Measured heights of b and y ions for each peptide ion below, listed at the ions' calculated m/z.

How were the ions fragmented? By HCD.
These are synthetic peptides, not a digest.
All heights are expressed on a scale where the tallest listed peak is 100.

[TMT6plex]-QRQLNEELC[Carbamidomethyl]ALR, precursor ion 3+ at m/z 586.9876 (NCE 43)
m/z 175.119 (I=100) "y1+"; m/z 564.304 (I=69) "b7++"; m/z 499.783 (I=41) "b6++";
m/z 514.330 (I=41) "b2+"; m/z 358.229 (I=30) "b1+"; m/z 435.261 (I=26) "b5++";
m/z 632.355 (I=26) "y5+"; m/z 519.271 (I=25) "y4+"; m/z 257.669 (I=19) "b2++";
m/z 359.240 (I=15) "y3+"; m/z 761.397 (I=15) "y6+"; m/z 620.846 (I=11) "b8++";
m/z 1004.483 (I=11) "y8+"; m/z 1127.601 (I=11) "b7+"; m/z 890.440 (I=10) "y7+";
m/z 288.203 (I=9) "y2+"; m/z 1117.567 (I=7) "y9+"; m/z 321.698 (I=6) "b3++";
m/z 378.240 (I=6) "b4++"; m/z 869.515 (I=6) "b5+"; m/z 998.558 (I=6) "b6+";
m/z 1245.626 (I=5) "y10+"; m/z 700.861 (I=3) "b9++"; m/z 701.367 (I=3) "y11++";
m/z 755.473 (I=3) "b4+"; m/z 792.922 (I=2) "b11++"

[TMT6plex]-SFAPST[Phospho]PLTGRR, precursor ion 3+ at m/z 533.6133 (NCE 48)
m/z 535.308 (I=100) "b3+"; m/z 464.271 (I=99) "b2+"; m/z 175.119 (I=61) "y1+";
m/z 317.202 (I=42) "b1+"; m/z 350.217 (I=27) "y6++"; m/z 489.289 (I=13) "y4+";
m/z 602.373 (I=6) "y5+"; m/z 699.426 (I=5) "y6+"; m/z 388.242 (I=4) "y3+";
m/z 194.624 (I=3) "y3++"; m/z 245.148 (I=3) "y4++"; m/z 301.690 (I=3) "y5++";
m/z 719.393 (I=3) "b5+"; m/z 331.220 (I=2) "y2+"; m/z 632.361 (I=2) "b4+"

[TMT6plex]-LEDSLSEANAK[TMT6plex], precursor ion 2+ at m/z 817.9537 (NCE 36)
m/z 587.324 (I=100) "b3+"; m/z 1048.584 (I=56) "y8+"; m/z 848.468 (I=44) "y6+";
m/z 632.393 (I=41) "y4+"; m/z 1003.515 (I=40) "b7+"; m/z 376.276 (I=36) "y1+";
m/z 674.356 (I=33) "b4+"; m/z 787.440 (I=29) "b5+"; m/z 1188.595 (I=28) "b9+";
m/z 343.254 (I=27) "b1+"; m/z 472.297 (I=27) "b2+"; m/z 447.313 (I=26) "y2+";
m/z 561.356 (I=25) "y3+"; m/z 1074.552 (I=25) "b8+"; m/z 1292.653 (I=25) "y10+";
m/z 874.472 (I=24) "b6+"; m/z 1163.611 (I=23) "y9+"; m/z 1259.632 (I=18) "b10+";
m/z 761.435 (I=17) "y5+"; m/z 961.552 (I=13) "y7+"

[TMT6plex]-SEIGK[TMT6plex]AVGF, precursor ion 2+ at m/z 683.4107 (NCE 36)
m/z 522.826 (I=100) "b6++"; m/z 572.361 (I=87) "b7++"; m/z 446.245 (I=75) "b2+";
m/z 807.493 (I=55) "y6+"; m/z 920.577 (I=46) "y7+"; m/z 487.308 (I=44) "b5++";
m/z 600.871 (I=37) "b8++"; m/z 559.329 (I=35) "b3+"; m/z 317.202 (I=23) "b1+";
m/z 1049.619 (I=21) "y8+"; m/z 616.350 (I=20) "b4+"; m/z 750.471 (I=10) "y5+";
m/z 973.608 (I=6) "b5+"; m/z 223.108 (I=4) "y2+"

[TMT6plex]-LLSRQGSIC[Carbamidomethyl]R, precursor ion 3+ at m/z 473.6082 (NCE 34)
m/z 175.119 (I=100) "y1+"; m/z 350.239 (I=35) "b4++"; m/z 343.254 (I=22) "b1+";
m/z 456.338 (I=20) "b2+"; m/z 486.295 (I=20) "b7++"; m/z 542.837 (I=15) "b8++";
m/z 592.287 (I=15) "y5+"; m/z 335.150 (I=14) "y2+"; m/z 622.853 (I=13) "b9++";
m/z 720.346 (I=10) "y6+"; m/z 448.234 (I=8) "y3+"; m/z 538.785 (I=8) "y9++";
m/z 535.266 (I=6) "y4+"; m/z 414.269 (I=5) "b5++"; m/z 268.136 (I=4) "y4++";
m/z 442.779 (I=3) "b6++"; m/z 482.243 (I=3) "y8++"; m/z 224.620 (I=2) "y3++";
m/z 360.677 (I=2) "y6++"; m/z 438.727 (I=2) "y7++"; m/z 699.471 (I=2) "b4+"

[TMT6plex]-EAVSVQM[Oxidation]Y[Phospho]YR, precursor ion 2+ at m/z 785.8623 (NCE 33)
m/z 359.213 (I=100) "b1+"; m/z 529.318 (I=97) "b3+"; m/z 430.250 (I=82) "b2+";
m/z 175.119 (I=77) "y1+"; m/z 715.419 (I=55) "b5+"; m/z 843.477 (I=50) "b6+";
m/z 616.350 (I=49) "b4+"; m/z 1042.406 (I=27) "y7+"; m/z 1212.512 (I=23) "y9+";
m/z 338.182 (I=20) "y2+"; m/z 581.212 (I=17) "y3+"; m/z 1141.475 (I=15) "y8+";
m/z 990.513 (I=14) "b7+"; m/z 1396.606 (I=12) "b9+"; m/z 955.374 (I=11) "y6+";
m/z 1233.542 (I=9) "b8+"; m/z 728.247 (I=4) "y4+"

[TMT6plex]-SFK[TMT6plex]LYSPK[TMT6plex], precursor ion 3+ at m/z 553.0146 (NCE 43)
m/z 473.328 (I=100) "y2+"; m/z 560.361 (I=39) "y3+"; m/z 376.276 (I=38) "y1+";
m/z 317.202 (I=37) "b1+"; m/z 411.268 (I=34) "b3++"; m/z 723.424 (I=25) "y4+";
m/z 467.810 (I=24) "b4++"; m/z 549.342 (I=21) "b5++"; m/z 464.271 (I=13) "b2+";
m/z 592.858 (I=13) "b6++"; m/z 836.508 (I=12) "y5+"; m/z 821.529 (I=8) "b3+";
m/z 670.921 (I=6) "y7++"; m/z 597.387 (I=5) "y6++"; m/z 934.613 (I=5) "b4+";
m/z 1097.676 (I=5) "b5+"; m/z 237.168 (I=4) "y2++"; m/z 1184.708 (I=3) "b6+"

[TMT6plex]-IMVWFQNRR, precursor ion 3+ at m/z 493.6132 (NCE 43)
m/z 474.295 (I=100) "b2+"; m/z 343.254 (I=72) "b1+"; m/z 175.119 (I=55) "y1+";
m/z 573.363 (I=55) "b3+"; m/z 568.793 (I=11) "y8++"; m/z 759.443 (I=8) "b4+";
m/z 453.738 (I=6) "y6++"; m/z 360.699 (I=5) "y5++"; m/z 503.272 (I=4) "y7++";
m/z 720.390 (I=4) "y5+"; m/z 287.164 (I=3) "y4++"; m/z 223.135 (I=2) "y3++";
m/z 331.220 (I=2) "y2+"; m/z 166.114 (I=1) "y2++"; m/z 445.263 (I=1) "y3+"

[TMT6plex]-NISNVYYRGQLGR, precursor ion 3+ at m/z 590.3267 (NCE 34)
m/z 658.372 (I=100) "b4+"; m/z 175.119 (I=75) "y1+"; m/z 530.305 (I=62) "y5+";
m/z 757.441 (I=51) "b5+"; m/z 713.383 (I=46) "y12++"; m/z 797.931 (I=44) "b12++";
m/z 344.213 (I=32) "b1+"; m/z 712.878 (I=32) "b10++"; m/z 457.297 (I=30) "b2+";
m/z 620.338 (I=25) "b8++"; m/z 656.841 (I=24) "y11++"; m/z 544.329 (I=23) "b3+";
m/z 769.420 (I=17) "b11++"; m/z 232.140 (I=14) "y2+"; m/z 920.504 (I=13) "b6+";
m/z 345.224 (I=11) "y3+"; m/z 556.304 (I=8) "y9++"; m/z 425.238 (I=7) "y7++";
m/z 648.849 (I=7) "b9++"; m/z 506.770 (I=6) "y8++"; m/z 343.706 (I=4) "y6++";
m/z 473.283 (I=4) "y4+"; m/z 613.325 (I=4) "y10++"

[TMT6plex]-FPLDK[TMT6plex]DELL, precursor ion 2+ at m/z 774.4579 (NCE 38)
m/z 377.239 (I=100) "b1+"; m/z 1171.677 (I=82) "y8+"; m/z 587.847 (I=61) "b6++";
m/z 652.369 (I=47) "b7++"; m/z 702.402 (I=43) "b4+"; m/z 846.513 (I=39) "y5+";
m/z 708.911 (I=15) "b8++"; m/z 961.540 (I=13) "y6+"; m/z 587.375 (I=11) "b3+";
m/z 1074.624 (I=7) "y7+"; m/z 586.342 (I=6) "y8++"; m/z 474.291 (I=5) "b2+";
m/z 530.334 (I=5) "b5++"; m/z 245.186 (I=2) "y2+"

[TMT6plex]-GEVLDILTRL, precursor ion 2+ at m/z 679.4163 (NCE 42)
m/z 743.414 (I=100) "b5+"; m/z 615.419 (I=45) "y5+"; m/z 502.335 (I=36) "y4+";
m/z 416.234 (I=26) "b2+"; m/z 515.303 (I=23) "b3+"; m/z 856.498 (I=22) "b6+";
m/z 628.387 (I=13) "b4+"; m/z 287.192 (I=7) "b1+"; m/z 389.251 (I=7) "y3+";
m/z 288.203 (I=6) "y2+"; m/z 730.446 (I=6) "y6+"; m/z 969.582 (I=6) "b7+";
m/z 613.869 (I=5) "b9++"; m/z 942.598 (I=5) "y8+"; m/z 843.530 (I=3) "y7+";
m/z 1071.641 (I=3) "y9+"

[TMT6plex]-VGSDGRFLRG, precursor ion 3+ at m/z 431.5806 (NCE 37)
m/z 353.211 (I=100) "y6++"; m/z 588.319 (I=59) "b4+"; m/z 492.293 (I=40) "y4+";
m/z 324.701 (I=20) "y5++"; m/z 473.292 (I=15) "b3+"; m/z 401.224 (I=13) "b6++";
m/z 345.224 (I=12) "y3+"; m/z 386.260 (I=12) "b2+"; m/z 329.239 (I=11) "b1+";
m/z 482.752 (I=9) "y9++"; m/z 232.140 (I=5) "y2+"; m/z 474.759 (I=5) "b7++";
m/z 645.341 (I=5) "b5+"; m/z 531.301 (I=3) "b8++"; m/z 454.241 (I=2) "y8++";
m/z 410.725 (I=1) "y7++"; m/z 648.394 (I=1) "y5+"

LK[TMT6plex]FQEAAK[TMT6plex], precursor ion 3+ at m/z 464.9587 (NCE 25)
m/z 471.349 (I=100) "b2+"; m/z 518.350 (I=100) "y3+"; m/z 447.313 (I=89) "y2+";
m/z 647.393 (I=85) "y4+"; m/z 376.276 (I=49) "y1+"; m/z 618.418 (I=33) "b3+";
m/z 438.263 (I=23) "b5++"; m/z 373.742 (I=16) "b4++"; m/z 746.476 (I=11) "b4+";
m/z 473.782 (I=10) "b6++"; m/z 224.160 (I=5) "y2++"; m/z 309.712 (I=5) "b3++";
m/z 388.229 (I=5) "y5++"; m/z 461.763 (I=5) "y6++"; m/z 640.392 (I=5) "y7++";
m/z 775.451 (I=5) "y5+"; m/z 259.679 (I=4) "y3++"; m/z 509.300 (I=3) "b7++";
m/z 875.519 (I=3) "b5+"; m/z 236.178 (I=1) "b2++"; m/z 324.200 (I=1) "y4++"